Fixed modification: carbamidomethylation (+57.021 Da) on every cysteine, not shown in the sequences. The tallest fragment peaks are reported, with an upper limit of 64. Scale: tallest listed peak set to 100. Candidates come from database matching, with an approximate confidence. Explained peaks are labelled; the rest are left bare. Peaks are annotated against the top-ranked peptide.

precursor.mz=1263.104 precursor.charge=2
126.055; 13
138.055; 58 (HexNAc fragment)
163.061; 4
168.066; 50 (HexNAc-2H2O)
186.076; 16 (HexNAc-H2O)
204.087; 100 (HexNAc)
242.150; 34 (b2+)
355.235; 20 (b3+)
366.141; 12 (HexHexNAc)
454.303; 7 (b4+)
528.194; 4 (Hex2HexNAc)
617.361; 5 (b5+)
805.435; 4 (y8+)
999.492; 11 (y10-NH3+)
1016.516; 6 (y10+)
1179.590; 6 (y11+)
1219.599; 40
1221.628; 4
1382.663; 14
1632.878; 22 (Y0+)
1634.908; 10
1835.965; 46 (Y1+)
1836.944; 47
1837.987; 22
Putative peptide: IQIVYPN[Glycan:HexNAc2Hex3]GTLAMNAK, probable, 90%
Molecular formula: C107H177N21O46S | Matched intensity: 72% | Bond coverage: 5 of 14 | Protein's organism: Solanum lycopersicum | Order taken from the database: I1-Q2, P6-N7, G8-K15

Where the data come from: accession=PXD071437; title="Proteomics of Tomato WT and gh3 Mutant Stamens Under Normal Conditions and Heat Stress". The specimen is from Solanum lycopersicum. Sample details: strain: Micro-Tom; material: stamens from 10 mm floral buds. The proteins were cleaved with trypsin. Instrument: Q Exactive.